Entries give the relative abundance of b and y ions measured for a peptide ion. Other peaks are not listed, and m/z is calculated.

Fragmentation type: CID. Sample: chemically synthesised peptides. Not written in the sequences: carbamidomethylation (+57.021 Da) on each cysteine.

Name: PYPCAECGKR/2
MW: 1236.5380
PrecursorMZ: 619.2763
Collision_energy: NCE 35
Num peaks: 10
261.123 40 b2
489.218 999 y8++
520.266 20 y4
570.750 80 y9++
589.244 10 b5
649.309 20 y5
720.346 30 y6
880.376 20 y7
977.429 290 y8
1063.434 20 b9

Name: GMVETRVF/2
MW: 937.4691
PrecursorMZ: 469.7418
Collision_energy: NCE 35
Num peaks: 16
166.086 370 y1
189.069 300 b2
265.155 180 y2
288.138 260 b3
337.668 60 b6++
375.711 959 y6++
387.202 280 b7++
417.180 190 b4
421.256 160 y3
441.231 160 y7++
518.228 70 b5
522.303 440 y4
651.346 889 y5
674.329 330 b6
750.414 559 y6
773.397 999 b7

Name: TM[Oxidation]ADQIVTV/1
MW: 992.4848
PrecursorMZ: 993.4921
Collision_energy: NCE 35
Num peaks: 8
435.154 70 b4
559.345 20 y5
563.213 90 b5
674.372 50 y6
676.297 420 b6
745.409 30 y7
775.365 999 b7
876.413 490 b8

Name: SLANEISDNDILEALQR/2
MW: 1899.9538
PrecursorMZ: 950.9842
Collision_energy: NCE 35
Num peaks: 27
303.178 60 y2
386.203 10 b4
416.262 150 y3
487.299 330 y4
515.246 70 b5
616.341 350 y5
628.330 90 b6
715.362 10 b7
729.425 370 y6
815.408 60 y14++
830.389 40 b8
842.509 110 y7
850.926 120 y15++
957.536 60 y8
1059.459 60 b10
1071.579 140 y9
1172.543 140 b11
1186.606 210 y10
1273.638 999 y11
1285.627 120 b12
1386.722 310 y12
1414.670 150 b13
1485.707 100 b14
1515.765 60 y13
1598.791 80 b15
1629.808 20 y14
1726.849 50 b16

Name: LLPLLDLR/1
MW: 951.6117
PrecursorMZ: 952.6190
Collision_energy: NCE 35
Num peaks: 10
288.203 999 y2
324.228 130 b3
403.230 110 y3
437.312 120 b4
516.314 50 y4
550.396 90 b5
665.423 190 b6
726.451 410 y6
778.507 120 b7
839.535 90 y7

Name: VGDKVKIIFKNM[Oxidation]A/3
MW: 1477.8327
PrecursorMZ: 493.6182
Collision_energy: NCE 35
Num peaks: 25
157.097 43 b2
272.124 43 b3
313.652 22 y5++
314.195 65 b6++
351.133 65 y3
370.194 543 y6++
400.219 152 b4
426.736 109 y7++
427.279 434 b8++
479.228 217 y4
499.287 130 b5
500.813 43 b9++
540.318 109 y9++
564.861 43 b10++
604.365 195 y10++
621.882 87 b11++
626.297 999 y5
627.382 652 b6
661.879 326 y11++
690.389 586 y12++
695.400 217 b12++
739.381 434 y6
740.466 304 b7
852.465 87 y7
853.551 43 b8

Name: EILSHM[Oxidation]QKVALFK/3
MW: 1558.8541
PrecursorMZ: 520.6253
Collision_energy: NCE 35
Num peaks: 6
478.302 77 y4
490.784 154 y8++
559.313 154 y9++
602.829 692 y10++
659.371 999 y11++
707.382 154 b12++

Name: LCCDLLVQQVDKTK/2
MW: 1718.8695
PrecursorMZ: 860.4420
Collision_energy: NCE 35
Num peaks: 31
248.160 40 y2
274.122 100 b2
376.255 330 y3
423.738 20 y7++
434.153 40 b3
473.272 50 y8++
491.282 210 y4
549.180 340 b4
586.356 50 y10++
590.351 180 y5
643.869 100 y11++
662.264 260 b5
718.409 270 y6
723.885 490 y12++
736.865 10 b12++
775.348 330 b6
787.389 60 b13++
803.900 420 y13++
846.468 599 y7
874.416 250 b7
945.536 999 y8
1002.475 100 b8
1058.620 709 y9
1130.533 120 b9
1171.704 450 y10
1229.602 120 b10
1286.731 200 y11
1344.629 280 b11
1446.762 290 y12
1472.724 50 b12
1573.771 80 b13

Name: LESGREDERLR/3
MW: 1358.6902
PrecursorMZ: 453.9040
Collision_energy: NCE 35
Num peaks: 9
175.119 20 y1
222.656 60 y3++
287.177 999 y4++
288.203 50 y2
344.690 20 y5++
536.755 20 b9++
559.289 70 y9++
623.810 20 y10++
787.358 380 b7

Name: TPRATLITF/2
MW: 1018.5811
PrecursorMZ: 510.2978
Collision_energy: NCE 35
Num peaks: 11
166.086 200 y1
267.134 689 y2
355.209 10 b3
377.235 30 b7++
380.218 70 y3
427.758 649 b8++
493.302 60 y4
527.294 40 b5
640.378 150 b6
753.462 999 b7
854.509 330 b8

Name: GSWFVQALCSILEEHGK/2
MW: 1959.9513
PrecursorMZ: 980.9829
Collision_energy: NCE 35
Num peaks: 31
341.193 83 y3
456.743 139 y8++
470.236 194 y4
478.208 111 b4
577.277 222 b5
593.300 139 y10++
599.278 416 y5
692.848 83 y12++
705.336 111 b6
712.362 500 y6
742.382 111 y13++
776.373 222 b7
815.917 111 y14++
825.446 250 y7
889.457 222 b8
907.930 222 b16++
908.956 111 y15++
912.479 999 y8
1049.487 83 b9
1072.509 777 y9
1185.593 721 y10
1249.603 166 b11
1256.630 527 y11
1362.688 83 b12
1384.689 389 y12
1483.757 83 y13
1491.730 111 b13
1620.773 28 b14
1630.826 55 y14
1757.832 194 b15
1814.853 166 b16

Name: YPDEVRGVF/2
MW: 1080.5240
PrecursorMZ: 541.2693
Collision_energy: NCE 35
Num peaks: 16
166.086 40 y1
261.123 60 b2
376.150 40 b3
409.196 10 b7++
458.730 240 b8++
459.738 999 y8++
478.277 60 y4
505.193 50 b4
577.346 110 y5
604.261 10 b5
706.388 90 y6
760.362 20 b6
817.384 20 b7
821.415 340 y7
916.452 90 b8
918.468 130 y8

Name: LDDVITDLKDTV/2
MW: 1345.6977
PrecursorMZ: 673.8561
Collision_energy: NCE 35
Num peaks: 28
219.134 40 y2
229.118 70 b2
334.161 30 y3
344.145 300 b3
396.211 10 y7++
443.214 549 b4
452.753 10 y8++
462.256 310 y4
502.287 20 y9++
507.279 10 b9++
556.298 959 b5
559.801 50 y10++
564.793 50 b10++
575.340 230 y5
615.317 959 b11++
617.314 80 y11++
657.345 170 b6
690.367 240 y6
772.372 120 b7
791.415 999 y7
885.456 170 b8
904.499 619 y8
1003.567 70 y9
1013.551 70 b9
1118.594 100 y10
1128.578 130 b10
1229.626 100 b11
1233.621 10 y11

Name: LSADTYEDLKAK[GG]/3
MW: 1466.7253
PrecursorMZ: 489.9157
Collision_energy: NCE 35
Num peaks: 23
201.123 220 b2
261.156 70 y1
272.160 10 b3
287.190 130 y4++
332.193 140 y2
344.703 80 y5++
387.187 100 b4
409.224 70 y6++
460.288 270 y3
541.280 100 y8++
568.777 10 b10++
573.372 90 y4
598.793 190 y9++
604.296 40 b11++
634.312 999 y10++
651.298 100 b6
677.828 999 y11++
688.399 300 y5
780.341 30 b7
817.441 100 y6
895.368 110 b8
980.505 20 y7
1008.452 30 b9